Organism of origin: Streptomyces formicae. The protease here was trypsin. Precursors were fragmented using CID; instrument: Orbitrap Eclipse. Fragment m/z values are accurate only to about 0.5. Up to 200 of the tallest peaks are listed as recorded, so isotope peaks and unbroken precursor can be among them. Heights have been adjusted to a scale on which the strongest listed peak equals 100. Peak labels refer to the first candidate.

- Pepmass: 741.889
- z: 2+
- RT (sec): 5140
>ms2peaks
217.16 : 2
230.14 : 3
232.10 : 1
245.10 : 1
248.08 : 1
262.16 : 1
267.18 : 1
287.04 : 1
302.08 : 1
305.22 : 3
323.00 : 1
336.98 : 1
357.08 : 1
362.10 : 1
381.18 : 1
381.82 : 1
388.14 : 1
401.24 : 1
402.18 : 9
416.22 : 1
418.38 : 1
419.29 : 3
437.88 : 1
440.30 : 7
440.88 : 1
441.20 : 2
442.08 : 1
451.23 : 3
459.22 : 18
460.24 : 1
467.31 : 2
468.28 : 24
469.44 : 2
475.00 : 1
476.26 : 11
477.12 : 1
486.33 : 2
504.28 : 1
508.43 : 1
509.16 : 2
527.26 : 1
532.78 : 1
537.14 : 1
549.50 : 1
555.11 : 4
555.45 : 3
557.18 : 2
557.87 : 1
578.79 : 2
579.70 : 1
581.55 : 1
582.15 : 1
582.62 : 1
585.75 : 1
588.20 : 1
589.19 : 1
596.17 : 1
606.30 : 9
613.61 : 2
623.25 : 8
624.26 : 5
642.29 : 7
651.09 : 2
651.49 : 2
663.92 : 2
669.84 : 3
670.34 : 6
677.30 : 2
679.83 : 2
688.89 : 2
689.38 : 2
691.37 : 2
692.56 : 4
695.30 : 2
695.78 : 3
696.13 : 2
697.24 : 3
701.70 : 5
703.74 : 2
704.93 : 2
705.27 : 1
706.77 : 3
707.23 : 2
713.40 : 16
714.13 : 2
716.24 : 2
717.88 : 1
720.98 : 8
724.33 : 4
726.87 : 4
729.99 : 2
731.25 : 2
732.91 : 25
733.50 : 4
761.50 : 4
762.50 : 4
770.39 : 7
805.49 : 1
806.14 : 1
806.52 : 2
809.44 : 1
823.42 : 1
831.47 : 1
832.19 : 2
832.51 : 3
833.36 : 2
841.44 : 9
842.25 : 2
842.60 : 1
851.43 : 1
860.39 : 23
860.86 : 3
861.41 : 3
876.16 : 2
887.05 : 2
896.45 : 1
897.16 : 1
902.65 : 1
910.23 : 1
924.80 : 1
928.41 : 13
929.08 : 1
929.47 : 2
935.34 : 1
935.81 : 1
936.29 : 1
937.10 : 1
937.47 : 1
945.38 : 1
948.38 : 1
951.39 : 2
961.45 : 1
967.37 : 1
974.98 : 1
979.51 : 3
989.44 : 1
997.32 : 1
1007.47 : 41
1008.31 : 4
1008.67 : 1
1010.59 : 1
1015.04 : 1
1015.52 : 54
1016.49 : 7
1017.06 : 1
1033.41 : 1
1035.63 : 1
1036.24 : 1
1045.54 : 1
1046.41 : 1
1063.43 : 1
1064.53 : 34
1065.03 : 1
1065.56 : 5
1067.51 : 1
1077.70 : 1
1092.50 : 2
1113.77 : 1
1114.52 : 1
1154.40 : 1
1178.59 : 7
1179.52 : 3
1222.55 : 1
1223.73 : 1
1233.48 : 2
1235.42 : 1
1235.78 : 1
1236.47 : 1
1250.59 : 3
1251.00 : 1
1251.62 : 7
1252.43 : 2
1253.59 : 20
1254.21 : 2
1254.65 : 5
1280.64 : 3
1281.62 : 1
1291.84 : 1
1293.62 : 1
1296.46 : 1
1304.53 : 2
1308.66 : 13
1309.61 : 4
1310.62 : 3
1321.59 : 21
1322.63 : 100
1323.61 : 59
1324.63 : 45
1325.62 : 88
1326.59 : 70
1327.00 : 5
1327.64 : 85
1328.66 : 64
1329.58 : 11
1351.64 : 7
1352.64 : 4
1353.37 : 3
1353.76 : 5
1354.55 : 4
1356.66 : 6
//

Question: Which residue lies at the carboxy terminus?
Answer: Arginine, symbol R.

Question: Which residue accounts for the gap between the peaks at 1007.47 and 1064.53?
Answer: The difference is 57.06, which corresponds to glycine (G), residue mass 57.02.

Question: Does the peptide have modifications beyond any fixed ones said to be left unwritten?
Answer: Yes. Mods: a TMTpro tag on the N-terminus.

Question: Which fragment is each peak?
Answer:
y9: 1015.52
b6: 1007.47
b7: 1064.53
p-H2O++: 732.91
b1: 468.28
b5: 860.39
y4-NH3: 459.22
b4: 713.40
y8: 928.41
b9: 1308.66
y4: 476.26
y5-NH3: 606.30
y7: 841.44
y3-NH3: 402.18
y5: 623.25
b3: 642.29
a1: 440.30
y6: 770.39
y9 M+1: 1016.49
b6 M+1: 1008.31
b9 M+1: 1309.61
b2: 555.45
a9: 1280.64
a6: 979.51
y2-NH3: 305.22
y3: 419.29
b4-H2O: 695.30
y7 M+1: 842.25
b1 M+1: 469.44
y4 M+1: 477.12
y4-NH3 M+1: 460.24

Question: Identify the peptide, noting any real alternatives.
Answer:
1. [TMTpro]-YSSAFFGPFR (confidence 99%)

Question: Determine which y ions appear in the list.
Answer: y3, y4, y5, y6, y7, y8 and y9.